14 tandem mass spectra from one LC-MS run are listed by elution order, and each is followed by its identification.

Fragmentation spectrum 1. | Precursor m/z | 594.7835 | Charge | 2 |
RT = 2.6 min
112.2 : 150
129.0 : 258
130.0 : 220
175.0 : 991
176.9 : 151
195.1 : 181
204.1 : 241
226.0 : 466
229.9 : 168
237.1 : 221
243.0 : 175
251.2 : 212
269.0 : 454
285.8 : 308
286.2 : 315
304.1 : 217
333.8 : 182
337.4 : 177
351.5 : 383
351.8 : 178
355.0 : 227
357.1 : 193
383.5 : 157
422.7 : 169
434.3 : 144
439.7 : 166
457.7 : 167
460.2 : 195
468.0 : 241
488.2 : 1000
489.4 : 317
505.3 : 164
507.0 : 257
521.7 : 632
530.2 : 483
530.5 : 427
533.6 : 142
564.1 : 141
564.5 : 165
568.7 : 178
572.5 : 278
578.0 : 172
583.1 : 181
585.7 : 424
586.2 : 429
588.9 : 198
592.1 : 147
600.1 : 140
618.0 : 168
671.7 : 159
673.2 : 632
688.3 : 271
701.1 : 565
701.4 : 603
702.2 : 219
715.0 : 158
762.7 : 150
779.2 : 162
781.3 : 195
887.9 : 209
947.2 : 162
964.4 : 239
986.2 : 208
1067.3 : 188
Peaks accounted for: 175.0 = y1, 269.0 = b2-NH3, 286.2 = b2, 304.1 = y2, 351.5 = b6^2, 355.0 = b3-H2O, 488.2 = y4, 530.2 = y9^2, 586.2 = precursor-H2O^2, 688.3 = y6, 701.4 = b6, 781.3 = b7-NH3
Ranking:
- ERSQAEPSER	99%
Share of listed intensity explained: 32%
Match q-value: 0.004
Taxon: Homo sapiens
Measured neutral mass: 1187.552 Da

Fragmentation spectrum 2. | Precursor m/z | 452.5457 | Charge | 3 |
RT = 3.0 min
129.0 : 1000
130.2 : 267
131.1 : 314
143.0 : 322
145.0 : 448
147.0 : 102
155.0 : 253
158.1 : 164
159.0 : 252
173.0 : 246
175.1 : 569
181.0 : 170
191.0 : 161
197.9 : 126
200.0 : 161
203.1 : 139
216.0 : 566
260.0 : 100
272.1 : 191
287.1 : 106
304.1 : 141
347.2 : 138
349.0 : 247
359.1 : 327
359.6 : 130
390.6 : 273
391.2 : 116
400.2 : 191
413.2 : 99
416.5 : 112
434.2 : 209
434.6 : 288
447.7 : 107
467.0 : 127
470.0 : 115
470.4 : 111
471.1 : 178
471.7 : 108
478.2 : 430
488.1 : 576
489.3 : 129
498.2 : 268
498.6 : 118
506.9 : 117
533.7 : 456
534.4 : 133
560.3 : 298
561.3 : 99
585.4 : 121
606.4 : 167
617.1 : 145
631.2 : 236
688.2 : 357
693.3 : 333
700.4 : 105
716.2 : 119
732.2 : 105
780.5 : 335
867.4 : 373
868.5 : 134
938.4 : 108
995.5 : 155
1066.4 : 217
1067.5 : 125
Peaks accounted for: 131.1 = a2, 159.0 = b2, 175.1 = y1, 272.1 = b3-H2O, 347.2 = y6^2, 349.0 = y3, 390.6 = y7^2, 400.2 = b5-H2O or y12^3, 434.6 = y8^2, 470.0 = y9^2, 471.1 = b6-H2O, 478.2 = y4, 498.2 = y10^2, 533.7 = y11^2, 606.4 = y5, 693.3 = y6, 780.5 = y7, 867.4 = y8, 868.5 = y8 iso1, 938.4 = y9, 995.5 = y10, 1066.4 = y11, 1067.5 = y11 iso1
Ranking:
- ASMAGASSSKESSR	99%
Share of listed intensity explained: 41%
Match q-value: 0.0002
Taxon: Homo sapiens
Measured neutral mass: 1354.615 Da

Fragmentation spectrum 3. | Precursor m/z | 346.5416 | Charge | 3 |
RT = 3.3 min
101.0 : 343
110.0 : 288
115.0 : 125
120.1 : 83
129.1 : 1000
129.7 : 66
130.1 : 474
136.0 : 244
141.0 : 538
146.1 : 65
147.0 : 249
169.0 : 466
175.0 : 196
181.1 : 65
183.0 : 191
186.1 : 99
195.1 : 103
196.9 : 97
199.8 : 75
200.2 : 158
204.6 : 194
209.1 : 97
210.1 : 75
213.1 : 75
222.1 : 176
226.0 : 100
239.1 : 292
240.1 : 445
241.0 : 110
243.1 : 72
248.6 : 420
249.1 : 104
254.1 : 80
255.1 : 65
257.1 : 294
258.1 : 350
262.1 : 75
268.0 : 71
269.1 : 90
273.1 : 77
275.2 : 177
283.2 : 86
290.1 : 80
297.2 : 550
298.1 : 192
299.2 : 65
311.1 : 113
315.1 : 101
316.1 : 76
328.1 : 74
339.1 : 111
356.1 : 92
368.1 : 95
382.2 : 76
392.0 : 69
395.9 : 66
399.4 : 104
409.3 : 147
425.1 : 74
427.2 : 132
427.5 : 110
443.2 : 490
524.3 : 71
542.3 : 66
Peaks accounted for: 129.1 = y1-H2O, 141.0 = a2, 147.0 = y1, 169.0 = b2, 222.1 = b3-H2O or y4^2, 240.1 = b3, 248.6 = b5^2, 257.1 = y2-H2O, 275.2 = y2, 368.1 = b4, 382.2 = b8^2, 443.2 = y4, 542.3 = y5
Ranking:
- APAQKVPAQK	99%
Share of listed intensity explained: 39%
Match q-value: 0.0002
Taxon: Homo sapiens
Measured neutral mass: 1036.603 Da

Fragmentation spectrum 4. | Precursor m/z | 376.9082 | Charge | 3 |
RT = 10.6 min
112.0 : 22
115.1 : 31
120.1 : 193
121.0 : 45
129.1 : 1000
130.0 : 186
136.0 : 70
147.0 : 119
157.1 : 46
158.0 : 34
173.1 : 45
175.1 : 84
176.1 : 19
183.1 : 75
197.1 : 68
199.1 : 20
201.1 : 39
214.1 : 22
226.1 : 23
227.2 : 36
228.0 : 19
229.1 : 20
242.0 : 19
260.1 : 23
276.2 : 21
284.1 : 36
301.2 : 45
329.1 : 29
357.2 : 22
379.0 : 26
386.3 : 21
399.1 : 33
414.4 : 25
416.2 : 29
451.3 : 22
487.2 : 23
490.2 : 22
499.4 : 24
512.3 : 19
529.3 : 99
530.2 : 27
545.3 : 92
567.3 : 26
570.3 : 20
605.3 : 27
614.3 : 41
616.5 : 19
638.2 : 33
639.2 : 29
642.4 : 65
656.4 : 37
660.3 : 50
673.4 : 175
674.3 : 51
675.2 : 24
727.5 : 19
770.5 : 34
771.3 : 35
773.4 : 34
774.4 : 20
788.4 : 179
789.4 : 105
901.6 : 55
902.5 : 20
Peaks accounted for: 129.1 = y1-H2O, 147.0 = y1, 260.1 = y2, 451.3 = y8^2, 529.3 = y4, 530.2 = y4 iso1, 673.4 = y6, 674.3 = y6 iso1, 788.4 = y7, 789.4 = y7 iso1, 901.6 = y8, 902.5 = y8 iso1
Ranking:
- VKLDGSRLIK	90%
Share of listed intensity explained: 47%
Measured neutral mass: 1127.703 Da

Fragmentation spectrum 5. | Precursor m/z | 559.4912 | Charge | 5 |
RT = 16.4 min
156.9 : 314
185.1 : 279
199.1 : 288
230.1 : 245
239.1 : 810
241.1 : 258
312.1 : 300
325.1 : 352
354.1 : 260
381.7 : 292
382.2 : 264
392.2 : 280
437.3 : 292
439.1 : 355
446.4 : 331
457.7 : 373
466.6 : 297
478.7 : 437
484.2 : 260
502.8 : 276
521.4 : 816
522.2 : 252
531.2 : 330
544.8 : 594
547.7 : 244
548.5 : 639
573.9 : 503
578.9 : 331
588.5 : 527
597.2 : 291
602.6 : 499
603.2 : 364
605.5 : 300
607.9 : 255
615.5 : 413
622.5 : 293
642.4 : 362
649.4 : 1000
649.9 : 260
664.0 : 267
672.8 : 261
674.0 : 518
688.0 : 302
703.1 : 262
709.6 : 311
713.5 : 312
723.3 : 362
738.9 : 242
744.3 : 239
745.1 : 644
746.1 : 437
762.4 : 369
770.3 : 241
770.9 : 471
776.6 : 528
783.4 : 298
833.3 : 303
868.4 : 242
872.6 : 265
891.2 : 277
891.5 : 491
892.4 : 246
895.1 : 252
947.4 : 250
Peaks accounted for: 381.7 = y7^2, 392.2 = y4, 502.8 = y9^2, 521.4 = y5, 522.2 = y5 iso1, 573.9 = b11^2, 649.4 = y6, 674.0 = b13^2, 744.3 = y21^3 or y7-H2O, 762.4 = y7, 776.6 = y22^3, 868.4 = y16^2, 891.5 = y8, 892.4 = y8 iso1
Ranking:
- IDTHPSPSHSSTVKDSLIELKESSAK	99%
Share of listed intensity explained: 26%
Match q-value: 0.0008
Taxon: Homo sapiens
Measured neutral mass: 2792.420 Da

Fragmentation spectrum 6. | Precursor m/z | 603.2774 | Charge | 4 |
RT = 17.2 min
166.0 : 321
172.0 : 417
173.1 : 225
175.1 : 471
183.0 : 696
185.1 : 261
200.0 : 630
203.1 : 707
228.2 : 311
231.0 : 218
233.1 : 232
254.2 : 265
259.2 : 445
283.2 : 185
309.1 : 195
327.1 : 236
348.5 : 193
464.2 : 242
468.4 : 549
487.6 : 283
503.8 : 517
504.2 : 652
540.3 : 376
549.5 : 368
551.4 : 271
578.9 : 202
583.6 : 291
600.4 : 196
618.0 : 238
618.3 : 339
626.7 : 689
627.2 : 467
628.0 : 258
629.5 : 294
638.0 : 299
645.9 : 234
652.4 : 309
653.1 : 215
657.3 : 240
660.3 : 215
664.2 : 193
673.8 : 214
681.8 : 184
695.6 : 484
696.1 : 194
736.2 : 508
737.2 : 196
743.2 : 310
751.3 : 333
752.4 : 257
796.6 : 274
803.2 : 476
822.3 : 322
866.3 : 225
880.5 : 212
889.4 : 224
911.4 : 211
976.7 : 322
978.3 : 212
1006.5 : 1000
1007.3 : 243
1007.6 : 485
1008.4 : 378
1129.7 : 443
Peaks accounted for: 175.1 = y1, 200.0 = a3, 228.2 = b3, 259.2 = y4^2, 464.2 = y13^3, 618.0 = y12-H2O^2, 626.7 = y12^2, 695.6 = y13^2, 803.2 = y15^2, 976.7 = y18^2
Ranking:
- GGLMVSEMESHPPSQGPGDGERR	90%
Share of listed intensity explained: 20%
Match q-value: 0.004
Taxon: Homo sapiens
Measured neutral mass: 2409.080 Da

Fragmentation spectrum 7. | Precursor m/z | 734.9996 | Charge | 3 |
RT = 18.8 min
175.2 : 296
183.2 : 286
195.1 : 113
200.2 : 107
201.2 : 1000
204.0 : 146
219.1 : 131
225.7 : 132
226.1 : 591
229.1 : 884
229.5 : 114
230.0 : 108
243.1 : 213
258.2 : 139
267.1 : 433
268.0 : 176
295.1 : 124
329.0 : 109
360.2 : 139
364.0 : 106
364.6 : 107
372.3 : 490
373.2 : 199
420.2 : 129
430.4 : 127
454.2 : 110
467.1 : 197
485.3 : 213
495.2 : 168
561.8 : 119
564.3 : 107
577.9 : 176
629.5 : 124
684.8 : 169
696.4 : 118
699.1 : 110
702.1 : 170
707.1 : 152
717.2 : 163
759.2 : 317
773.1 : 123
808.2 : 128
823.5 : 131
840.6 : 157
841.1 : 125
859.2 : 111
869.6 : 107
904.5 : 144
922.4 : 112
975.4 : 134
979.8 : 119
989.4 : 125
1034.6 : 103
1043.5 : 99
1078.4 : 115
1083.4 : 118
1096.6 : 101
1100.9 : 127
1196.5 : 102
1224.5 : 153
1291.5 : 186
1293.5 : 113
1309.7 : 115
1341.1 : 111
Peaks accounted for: 201.2 = a2, 229.1 = b2, 258.2 = y2-NH3, 360.2 = b3, 372.3 = y3, 485.3 = y4, 495.2 = a4 or y8^2, 841.1 = y15^2, 922.4 = y16^2, 989.4 = y8
Ranking:
- VEMYSGSDDDDDFNKLPKK	90%
Share of listed intensity explained: 29%
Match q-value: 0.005
Taxon: Homo sapiens
Measured neutral mass: 2201.977 Da

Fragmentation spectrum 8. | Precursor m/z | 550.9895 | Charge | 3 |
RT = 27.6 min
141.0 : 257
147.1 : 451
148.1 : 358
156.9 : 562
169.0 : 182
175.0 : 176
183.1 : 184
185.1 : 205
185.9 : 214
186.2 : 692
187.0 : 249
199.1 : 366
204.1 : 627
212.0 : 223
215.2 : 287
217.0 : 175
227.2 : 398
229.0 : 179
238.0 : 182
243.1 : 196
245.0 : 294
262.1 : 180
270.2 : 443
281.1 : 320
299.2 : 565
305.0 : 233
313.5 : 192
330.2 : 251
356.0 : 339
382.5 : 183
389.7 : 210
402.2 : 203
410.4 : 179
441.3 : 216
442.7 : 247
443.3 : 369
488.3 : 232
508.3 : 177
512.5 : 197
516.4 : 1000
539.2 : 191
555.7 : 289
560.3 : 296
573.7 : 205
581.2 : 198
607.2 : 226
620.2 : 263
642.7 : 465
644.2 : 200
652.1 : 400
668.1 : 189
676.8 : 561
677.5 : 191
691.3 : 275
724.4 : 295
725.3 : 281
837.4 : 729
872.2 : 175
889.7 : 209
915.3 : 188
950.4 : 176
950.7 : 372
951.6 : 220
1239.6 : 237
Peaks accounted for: 147.1 = y1, 169.0 = b2-NH3, 186.2 = b2, 204.1 = y2, 299.2 = b3, 402.2 = y4-NH3, 442.7 = y8^2, 516.4 = y5, 555.7 = y10^2, 620.2 = y11^2, 676.8 = y12^2, 724.4 = b13^2 or y13-H2O^2, 1239.6 = y11
Ranking:
- GKILELLRPDPNTGK	99%
Share of listed intensity explained: 30%
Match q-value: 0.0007
Taxon: Homo sapiens
Measured neutral mass: 1649.947 Da

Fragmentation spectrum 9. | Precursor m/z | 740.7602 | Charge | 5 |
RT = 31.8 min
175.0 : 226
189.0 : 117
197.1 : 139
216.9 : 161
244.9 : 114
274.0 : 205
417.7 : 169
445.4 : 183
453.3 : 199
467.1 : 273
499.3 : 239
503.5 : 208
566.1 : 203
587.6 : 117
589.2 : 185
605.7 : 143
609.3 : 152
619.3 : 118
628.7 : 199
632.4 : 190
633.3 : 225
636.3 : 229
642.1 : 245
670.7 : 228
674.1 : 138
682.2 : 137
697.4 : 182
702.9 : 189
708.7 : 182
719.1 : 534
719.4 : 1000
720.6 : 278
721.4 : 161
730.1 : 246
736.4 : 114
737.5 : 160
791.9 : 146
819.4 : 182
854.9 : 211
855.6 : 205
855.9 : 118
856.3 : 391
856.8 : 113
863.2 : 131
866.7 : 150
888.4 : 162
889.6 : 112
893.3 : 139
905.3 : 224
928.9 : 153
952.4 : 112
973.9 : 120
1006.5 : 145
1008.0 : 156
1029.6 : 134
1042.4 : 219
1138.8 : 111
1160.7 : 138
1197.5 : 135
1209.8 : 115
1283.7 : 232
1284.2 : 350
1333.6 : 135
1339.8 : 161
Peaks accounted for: 175.0 = y1, 453.3 = y8^2, 503.5 = y4, 587.6 = b10^2, 632.4 = y5, 719.4 = y6, 720.6 = y6 iso1, 736.4 = b6, 866.7 = b15^2, 888.4 = y8-NH3, 889.6 = y8-NH3 iso1, 905.3 = y8, 952.4 = b17^2, 1006.5 = y9
Ranking:
- KTQQLHPVLQKPSVFGNDSDDDDETSVSESLQR	90%
Share of listed intensity explained: 26%
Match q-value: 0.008
Taxon: Homo sapiens
Measured neutral mass: 3698.765 Da

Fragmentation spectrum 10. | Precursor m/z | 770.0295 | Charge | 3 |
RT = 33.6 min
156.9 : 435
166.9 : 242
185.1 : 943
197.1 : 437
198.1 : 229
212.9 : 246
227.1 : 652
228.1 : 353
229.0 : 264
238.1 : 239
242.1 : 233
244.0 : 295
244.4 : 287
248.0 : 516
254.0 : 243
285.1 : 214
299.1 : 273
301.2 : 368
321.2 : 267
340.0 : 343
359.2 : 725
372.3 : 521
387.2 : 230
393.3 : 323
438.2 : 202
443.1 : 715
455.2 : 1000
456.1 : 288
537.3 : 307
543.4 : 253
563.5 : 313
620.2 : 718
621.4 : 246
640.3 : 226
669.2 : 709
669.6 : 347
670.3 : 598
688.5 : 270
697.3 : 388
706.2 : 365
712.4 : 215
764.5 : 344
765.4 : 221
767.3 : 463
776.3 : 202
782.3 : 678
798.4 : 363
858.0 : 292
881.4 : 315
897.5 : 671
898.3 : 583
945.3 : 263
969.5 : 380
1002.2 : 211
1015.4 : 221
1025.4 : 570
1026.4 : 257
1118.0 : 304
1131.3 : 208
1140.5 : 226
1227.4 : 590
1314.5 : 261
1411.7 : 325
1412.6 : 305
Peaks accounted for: 248.0 = y2, 285.1 = b3, 372.3 = b4, 443.1 = b5, 620.2 = y5, 621.4 = y5 iso1, 669.2 = b7, 706.2 = y13^2, 767.3 = y6, 782.3 = b8, 881.4 = y7, 897.5 = b9, 1025.4 = y9, 1026.4 = y9 iso1, 1140.5 = y10, 1227.4 = y11, 1314.5 = y12, 1411.7 = y13, 1412.6 = y13 iso1
Ranking:
- VKGSAPEIDPSSDGSNFGWETK	99%
Share of listed intensity explained: 36%
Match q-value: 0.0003
Taxon: Homo sapiens
Measured neutral mass: 2307.067 Da

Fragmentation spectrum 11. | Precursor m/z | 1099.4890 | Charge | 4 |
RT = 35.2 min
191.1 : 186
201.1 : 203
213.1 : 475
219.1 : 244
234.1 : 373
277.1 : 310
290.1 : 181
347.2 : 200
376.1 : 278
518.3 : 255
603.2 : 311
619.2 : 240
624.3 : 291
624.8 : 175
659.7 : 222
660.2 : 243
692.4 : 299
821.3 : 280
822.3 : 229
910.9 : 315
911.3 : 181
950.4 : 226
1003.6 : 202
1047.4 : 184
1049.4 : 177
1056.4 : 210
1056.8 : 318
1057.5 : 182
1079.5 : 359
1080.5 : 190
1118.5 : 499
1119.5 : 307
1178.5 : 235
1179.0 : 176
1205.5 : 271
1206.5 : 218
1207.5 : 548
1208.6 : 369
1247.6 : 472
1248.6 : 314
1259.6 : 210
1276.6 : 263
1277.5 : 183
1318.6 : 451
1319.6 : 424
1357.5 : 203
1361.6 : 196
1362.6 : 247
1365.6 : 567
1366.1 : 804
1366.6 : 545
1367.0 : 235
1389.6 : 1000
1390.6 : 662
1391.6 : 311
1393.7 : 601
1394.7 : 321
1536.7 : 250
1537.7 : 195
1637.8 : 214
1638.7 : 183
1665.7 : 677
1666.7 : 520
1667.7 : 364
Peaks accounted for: 201.1 = b2, 234.1 = y2, 347.2 = y3, 518.3 = y5, 624.3 = b11^2, 659.7 = b12^2, 692.4 = y7, 821.3 = y8, 910.9 = y25^3, 950.4 = y9, 1003.6 = b9, 1056.8 = y20^2, 1079.5 = y10, 1080.5 = y10 iso1, 1118.5 = b10, 1119.5 = b10 iso1, 1178.5 = y22^2, 1207.5 = y11, 1208.6 = y11 iso1, 1247.6 = b11, 1248.6 = b11 iso1, 1259.6 = y23^2, 1318.6 = b12, 1319.6 = b12 iso1, 1366.1 = y25^2, 1389.6 = b13, 1390.6 = b13 iso1, 1393.7 = y13, 1394.7 = y13 iso1, 1536.7 = b14, 1537.7 = b14 iso1, 1637.8 = a15, 1665.7 = b15, 1666.7 = b15 iso1
Ranking:
- LSSDLTRETDEAAFEPDYNESDSESNVSVKEEESSGNISK	99%
Share of listed intensity explained: 62%
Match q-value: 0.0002
Taxon: Homo sapiens
Measured neutral mass: 4393.927 Da

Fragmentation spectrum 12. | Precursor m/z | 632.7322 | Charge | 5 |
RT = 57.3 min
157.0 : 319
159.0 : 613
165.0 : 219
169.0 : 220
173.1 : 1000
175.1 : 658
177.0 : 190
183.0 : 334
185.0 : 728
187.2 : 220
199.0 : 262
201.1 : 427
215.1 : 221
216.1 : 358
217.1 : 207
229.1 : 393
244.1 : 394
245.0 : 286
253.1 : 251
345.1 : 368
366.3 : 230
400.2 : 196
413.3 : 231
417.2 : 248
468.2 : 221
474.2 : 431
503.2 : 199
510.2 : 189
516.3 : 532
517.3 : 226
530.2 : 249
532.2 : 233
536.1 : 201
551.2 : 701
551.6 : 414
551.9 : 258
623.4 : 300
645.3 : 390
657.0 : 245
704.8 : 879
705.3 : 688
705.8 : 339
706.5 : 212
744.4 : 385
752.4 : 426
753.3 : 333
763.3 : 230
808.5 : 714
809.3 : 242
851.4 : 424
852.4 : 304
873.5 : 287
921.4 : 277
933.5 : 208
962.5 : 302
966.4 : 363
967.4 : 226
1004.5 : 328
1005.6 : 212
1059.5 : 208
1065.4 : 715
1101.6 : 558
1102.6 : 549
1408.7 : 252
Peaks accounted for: 157.0 = y1-H2O, 175.1 = y1, 201.1 = a2, 229.1 = b2, 366.3 = y6^2, 516.3 = y4, 517.3 = y4 iso1, 551.6 = y10^2, 933.5 = y8, 1004.5 = y9, 1005.6 = y9 iso1, 1101.6 = y10, 1408.7 = y13
Ranking:
- IDENDVSKPLQIFHDPPLPASDSKLVER	90%
Share of listed intensity explained: 21%
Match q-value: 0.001
Taxon: Homo sapiens
Measured neutral mass: 3158.625 Da

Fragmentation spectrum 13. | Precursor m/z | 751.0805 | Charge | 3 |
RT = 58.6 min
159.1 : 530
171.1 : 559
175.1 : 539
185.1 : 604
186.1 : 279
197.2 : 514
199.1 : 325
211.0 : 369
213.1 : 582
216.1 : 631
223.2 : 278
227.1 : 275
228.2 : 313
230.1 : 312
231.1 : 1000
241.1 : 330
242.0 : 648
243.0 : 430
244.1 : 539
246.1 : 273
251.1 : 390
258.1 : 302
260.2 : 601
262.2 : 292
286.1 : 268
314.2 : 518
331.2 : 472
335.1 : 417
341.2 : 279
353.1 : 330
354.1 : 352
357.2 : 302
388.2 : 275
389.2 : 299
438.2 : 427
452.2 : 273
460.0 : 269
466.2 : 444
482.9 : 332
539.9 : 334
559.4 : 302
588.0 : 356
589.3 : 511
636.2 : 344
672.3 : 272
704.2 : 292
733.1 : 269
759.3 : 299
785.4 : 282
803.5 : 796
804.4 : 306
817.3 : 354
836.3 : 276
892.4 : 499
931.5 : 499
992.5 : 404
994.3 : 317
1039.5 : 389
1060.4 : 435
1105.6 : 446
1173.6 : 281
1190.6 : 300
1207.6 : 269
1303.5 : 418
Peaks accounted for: 216.1 = b2, 260.2 = y2, 331.2 = y3, 335.1 = b3-H2O, 353.1 = b3, 466.2 = b4, 482.9 = b8^2, 539.9 = b9^2, 785.4 = y7-H2O, 803.5 = y7, 804.4 = y7 iso1, 931.5 = y8, 1173.6 = y10, 1207.6 = b10
Ranking:
- SKHLQEQLNELKTEIEALK	99%
Share of listed intensity explained: 24%
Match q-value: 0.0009
Taxon: Homo sapiens
Measured neutral mass: 2250.220 Da

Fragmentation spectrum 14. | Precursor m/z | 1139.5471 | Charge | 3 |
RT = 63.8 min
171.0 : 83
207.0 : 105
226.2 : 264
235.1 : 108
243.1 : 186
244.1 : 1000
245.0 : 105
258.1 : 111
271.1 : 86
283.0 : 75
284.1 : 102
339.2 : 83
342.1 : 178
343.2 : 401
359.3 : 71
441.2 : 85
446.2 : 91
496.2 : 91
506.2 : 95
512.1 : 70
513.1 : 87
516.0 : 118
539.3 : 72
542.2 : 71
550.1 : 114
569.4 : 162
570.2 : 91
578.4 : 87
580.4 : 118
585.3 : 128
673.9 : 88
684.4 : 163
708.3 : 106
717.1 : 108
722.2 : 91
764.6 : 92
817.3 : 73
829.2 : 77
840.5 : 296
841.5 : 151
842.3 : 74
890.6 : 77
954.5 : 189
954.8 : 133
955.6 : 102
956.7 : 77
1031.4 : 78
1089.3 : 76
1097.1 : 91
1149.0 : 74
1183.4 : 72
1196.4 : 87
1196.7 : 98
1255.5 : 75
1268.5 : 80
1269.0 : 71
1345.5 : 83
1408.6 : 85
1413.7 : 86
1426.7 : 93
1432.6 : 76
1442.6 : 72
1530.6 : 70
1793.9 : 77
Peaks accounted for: 171.0 = b2, 226.2 = y2-H2O, 244.1 = y2, 258.1 = b3, 343.2 = y3, 446.2 = b9^2, 506.2 = a5, 684.4 = y6, 840.5 = y8, 841.5 = y8 iso1, 890.6 = b9, 954.5 = y9, 1196.7 = y11, 1408.6 = y13-NH3, 1413.7 = b14-H2O, 1442.6 = y27^2, 1530.6 = b15
Ranking:
- GLSFENGKGPELDSVMNSENDELNGVNQVVPK	90%
Share of listed intensity explained: 43%
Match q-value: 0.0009
Taxon: Homo sapiens
Measured neutral mass: 3415.619 Da

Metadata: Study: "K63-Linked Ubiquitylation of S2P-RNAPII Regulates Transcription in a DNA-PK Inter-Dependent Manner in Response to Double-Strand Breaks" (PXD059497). Species: Homo sapiens. Experimental condition: strain: U2OS; material: cell lysate immunoprecipitate; treatment: untreated control; antibody: control IgG; extract: immunoprecipitation, on-bead digestion. Digestion: trypsin. Instrument used: Orbitrap Fusion Lumos. Fragmentation used: HCD. Fragment masses are of low resolution, good to about 0.5 m/z.